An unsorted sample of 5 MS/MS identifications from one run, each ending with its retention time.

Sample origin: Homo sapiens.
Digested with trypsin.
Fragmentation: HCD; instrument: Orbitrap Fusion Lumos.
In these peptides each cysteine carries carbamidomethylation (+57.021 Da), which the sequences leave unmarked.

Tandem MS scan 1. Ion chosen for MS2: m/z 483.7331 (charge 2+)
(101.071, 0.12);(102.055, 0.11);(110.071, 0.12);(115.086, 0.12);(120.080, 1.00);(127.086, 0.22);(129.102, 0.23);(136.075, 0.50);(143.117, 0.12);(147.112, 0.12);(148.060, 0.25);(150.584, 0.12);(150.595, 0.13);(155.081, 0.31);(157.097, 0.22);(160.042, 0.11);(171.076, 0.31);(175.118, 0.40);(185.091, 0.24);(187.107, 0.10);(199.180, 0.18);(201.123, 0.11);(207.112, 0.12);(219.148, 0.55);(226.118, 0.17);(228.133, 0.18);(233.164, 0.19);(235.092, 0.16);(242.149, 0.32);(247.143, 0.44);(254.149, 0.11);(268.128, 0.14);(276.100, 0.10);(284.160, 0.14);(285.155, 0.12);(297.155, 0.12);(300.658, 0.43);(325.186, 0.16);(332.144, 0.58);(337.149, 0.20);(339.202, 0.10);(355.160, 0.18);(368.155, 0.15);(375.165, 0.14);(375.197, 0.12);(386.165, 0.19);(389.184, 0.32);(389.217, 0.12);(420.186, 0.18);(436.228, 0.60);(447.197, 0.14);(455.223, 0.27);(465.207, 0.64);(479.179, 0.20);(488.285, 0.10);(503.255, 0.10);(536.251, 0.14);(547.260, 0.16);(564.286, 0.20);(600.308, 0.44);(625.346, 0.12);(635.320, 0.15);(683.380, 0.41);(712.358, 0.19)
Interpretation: VFLQM[Oxidation]PSE
Match confidence: 99%
Fragment ions:
101.071	Q immonium
102.055	E immonium
120.080	F immonium
148.060	y1
219.148	a2
235.092	y2
247.143	b2
332.144	y3
389.184	int. LQM[Oxidation]
389.217	int. FLQ
479.179	y4
488.285	b4
536.251	int. FLQM[Oxidation]
635.320	b5
Recorded at 54.6 min

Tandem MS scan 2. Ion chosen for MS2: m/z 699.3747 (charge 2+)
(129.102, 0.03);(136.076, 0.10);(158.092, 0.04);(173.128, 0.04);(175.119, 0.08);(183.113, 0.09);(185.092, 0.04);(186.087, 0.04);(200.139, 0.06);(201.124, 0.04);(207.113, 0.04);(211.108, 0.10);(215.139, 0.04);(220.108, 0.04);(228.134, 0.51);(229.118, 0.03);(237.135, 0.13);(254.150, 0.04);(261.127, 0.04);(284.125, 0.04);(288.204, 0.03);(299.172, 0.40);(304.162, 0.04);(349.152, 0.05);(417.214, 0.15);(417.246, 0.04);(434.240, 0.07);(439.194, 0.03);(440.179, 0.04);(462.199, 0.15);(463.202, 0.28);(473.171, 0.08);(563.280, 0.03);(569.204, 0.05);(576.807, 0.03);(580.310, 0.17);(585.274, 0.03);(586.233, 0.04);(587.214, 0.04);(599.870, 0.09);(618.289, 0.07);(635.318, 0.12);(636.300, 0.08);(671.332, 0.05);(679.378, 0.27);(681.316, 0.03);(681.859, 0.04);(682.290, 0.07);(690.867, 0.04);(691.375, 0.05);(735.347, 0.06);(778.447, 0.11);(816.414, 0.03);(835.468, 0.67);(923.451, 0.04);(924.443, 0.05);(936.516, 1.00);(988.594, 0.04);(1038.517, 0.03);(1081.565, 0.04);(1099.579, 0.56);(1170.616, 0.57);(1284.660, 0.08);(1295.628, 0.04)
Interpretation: LNAYTGVVYLQ[Deamidated]R
Match confidence: 99%
Fragment ions:
136.076	Y immonium
158.092	y1-NH3
175.119	y1
186.087	int. NA
200.139	a2
211.108	b2-NH3
228.134	b2
299.172	b3
304.162	y2
349.152	int. NAY
417.246	y3
563.280	b5
576.807	y10-H2O++
580.310	y4
679.378	y5
690.867	p-NH3++
691.375	p-NH3++ M+1
778.447	y6
835.468	y7
936.516	y8
1081.565	y9-H2O
1099.579	y9
1170.616	y10
1284.660	y11
Recorded at 73.2 min

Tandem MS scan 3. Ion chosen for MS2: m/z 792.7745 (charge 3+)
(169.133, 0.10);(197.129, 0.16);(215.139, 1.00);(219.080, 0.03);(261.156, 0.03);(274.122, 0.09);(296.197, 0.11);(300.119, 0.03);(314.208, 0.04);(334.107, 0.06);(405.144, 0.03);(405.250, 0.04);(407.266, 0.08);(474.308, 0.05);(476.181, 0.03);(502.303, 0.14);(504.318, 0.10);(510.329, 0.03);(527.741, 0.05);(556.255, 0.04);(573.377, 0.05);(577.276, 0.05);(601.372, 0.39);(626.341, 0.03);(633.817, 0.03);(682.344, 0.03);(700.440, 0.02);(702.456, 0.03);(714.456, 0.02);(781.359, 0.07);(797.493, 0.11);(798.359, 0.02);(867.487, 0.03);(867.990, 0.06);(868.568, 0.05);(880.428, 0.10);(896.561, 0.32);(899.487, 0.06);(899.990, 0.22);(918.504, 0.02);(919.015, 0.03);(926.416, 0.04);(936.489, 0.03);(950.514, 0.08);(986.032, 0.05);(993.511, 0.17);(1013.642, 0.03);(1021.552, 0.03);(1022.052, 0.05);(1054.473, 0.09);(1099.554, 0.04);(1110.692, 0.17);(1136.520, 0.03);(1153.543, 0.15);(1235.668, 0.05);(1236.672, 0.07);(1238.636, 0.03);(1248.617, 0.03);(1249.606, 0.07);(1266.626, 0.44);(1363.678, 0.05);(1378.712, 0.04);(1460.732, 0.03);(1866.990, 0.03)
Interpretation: LCPGGAGGQQQVLPPPPLVPVVPV
Match confidence: 99%
Fragment ions:
197.129	y2-H2O
215.139	y2
274.122	b2
296.197	y3-H2O
314.208	y3
405.250	int. LPPP
407.266	int. VLPP
502.303	int. PPPPL
504.318	int. PPPLV
510.329	y5
556.255	b6
601.372	int. PPPPLV
798.359	b9
926.416	b10
1013.642	y10
1054.473	b11
1110.692	y11
1136.520	b12-NH3
1153.543	b12
1238.636	a13
1248.617	b13-H2O
1249.606	b13-NH3
1266.626	b13
1363.678	b14
1460.732	b15
1866.990	b19
Recorded at 110.6 min

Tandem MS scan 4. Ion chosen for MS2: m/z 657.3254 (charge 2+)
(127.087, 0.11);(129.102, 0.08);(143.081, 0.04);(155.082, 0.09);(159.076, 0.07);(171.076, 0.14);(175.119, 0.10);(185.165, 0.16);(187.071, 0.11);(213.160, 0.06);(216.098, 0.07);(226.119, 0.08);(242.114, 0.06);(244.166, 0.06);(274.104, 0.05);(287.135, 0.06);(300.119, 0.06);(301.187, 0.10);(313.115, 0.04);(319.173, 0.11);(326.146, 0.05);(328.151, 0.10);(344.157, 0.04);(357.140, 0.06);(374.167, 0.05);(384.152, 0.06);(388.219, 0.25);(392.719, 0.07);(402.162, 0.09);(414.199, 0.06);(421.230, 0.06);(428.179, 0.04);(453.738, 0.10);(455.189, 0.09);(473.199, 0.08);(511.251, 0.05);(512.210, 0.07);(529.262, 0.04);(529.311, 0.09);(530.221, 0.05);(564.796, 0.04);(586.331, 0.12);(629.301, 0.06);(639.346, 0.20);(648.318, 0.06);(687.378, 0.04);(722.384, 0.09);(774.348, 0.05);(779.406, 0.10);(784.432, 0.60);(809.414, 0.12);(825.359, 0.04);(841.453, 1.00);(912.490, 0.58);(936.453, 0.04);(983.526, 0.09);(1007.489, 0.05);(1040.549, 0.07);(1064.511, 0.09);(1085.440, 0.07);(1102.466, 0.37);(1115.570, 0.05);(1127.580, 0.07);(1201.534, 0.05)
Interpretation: GESGAAGPTGPIGSR
Match confidence: 99%
Fragment ions:
127.087	int. GP-CO
143.081	int. AA
155.082	int. GP
159.076	a2
175.119	y1
187.071	b2
216.098	int. SGA
226.119	int. AGP
274.104	b3
287.135	int. SGAA
313.115	b4-H2O
319.173	y3
374.167	a5
384.152	b5-H2O
392.719	y8++
402.162	b5
421.230	y9++
455.189	b6-H2O
473.199	b6
512.210	b7-H2O
529.311	y5
530.221	b7
586.331	y6
648.318	p-H2O++
687.378	y7
784.432	y8
841.453	y9
912.490	y10
983.526	y11
1040.549	y12
1127.580	y13
Recorded at 29.4 min

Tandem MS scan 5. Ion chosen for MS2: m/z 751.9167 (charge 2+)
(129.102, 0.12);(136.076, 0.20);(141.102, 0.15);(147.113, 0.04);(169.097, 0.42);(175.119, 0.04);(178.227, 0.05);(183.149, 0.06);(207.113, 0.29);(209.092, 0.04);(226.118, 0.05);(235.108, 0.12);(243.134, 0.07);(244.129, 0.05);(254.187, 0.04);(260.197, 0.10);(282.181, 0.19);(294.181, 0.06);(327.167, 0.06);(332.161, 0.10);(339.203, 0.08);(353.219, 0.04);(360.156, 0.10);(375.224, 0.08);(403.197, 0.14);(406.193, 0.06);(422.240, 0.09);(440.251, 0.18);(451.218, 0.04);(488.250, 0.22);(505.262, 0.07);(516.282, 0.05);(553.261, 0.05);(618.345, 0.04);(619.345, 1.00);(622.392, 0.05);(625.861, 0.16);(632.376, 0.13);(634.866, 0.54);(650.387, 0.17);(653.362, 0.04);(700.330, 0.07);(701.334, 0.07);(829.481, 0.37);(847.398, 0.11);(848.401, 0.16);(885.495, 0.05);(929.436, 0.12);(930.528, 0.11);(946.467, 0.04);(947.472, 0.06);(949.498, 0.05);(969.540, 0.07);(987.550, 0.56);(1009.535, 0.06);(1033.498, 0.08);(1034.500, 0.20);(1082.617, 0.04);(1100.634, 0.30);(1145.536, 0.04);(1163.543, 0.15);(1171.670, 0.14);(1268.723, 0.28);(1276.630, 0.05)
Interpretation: AYPAIGTPIPFDKI
Match confidence: 99%
Fragment ions:
136.076	Y immonium
141.102	int. PA-CO
169.097	int. PA
207.113	a2
235.108	b2
244.129	int. DK
260.197	y2
282.181	int. PAI
332.161	b3
339.203	int. PAIG
360.156	int. PFD
375.224	y3
403.197	b4
440.251	int. PAIGT
488.250	int. PFDK
505.262	y4-NH3
516.282	b5
619.345	y5
625.861	y12-H2O++
634.866	y12++
829.481	y7
930.528	y8
969.540	y9-H2O
987.550	y9
1082.617	y10-H2O
1100.634	y10
1171.670	y11
1268.723	y12
Recorded at 98.7 min